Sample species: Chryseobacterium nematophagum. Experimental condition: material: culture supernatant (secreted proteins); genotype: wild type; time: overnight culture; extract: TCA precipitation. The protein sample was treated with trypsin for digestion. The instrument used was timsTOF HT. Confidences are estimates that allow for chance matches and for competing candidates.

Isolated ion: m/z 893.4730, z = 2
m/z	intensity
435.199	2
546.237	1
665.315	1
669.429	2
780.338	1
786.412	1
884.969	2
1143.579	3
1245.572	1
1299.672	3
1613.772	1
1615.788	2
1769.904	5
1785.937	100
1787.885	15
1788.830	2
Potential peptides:
- KSIVLQSHLDMVC[Carbamidomethyl]QK [fairly confident, 90%]
Molecular formula: C76H132N22O23S2; Monoisotopic mass: 1784.9277 Da; Intensity explained: 75%; Bond coverage: 5 of 14; Residues the ladder does not order: K1-L5, S7-L9, M11-V12, C13-K15
Fragment ions: parent 1785.937 | b6 669.429 | y3 435.199 | y5 665.315 | y6 780.338 | y10 1245.572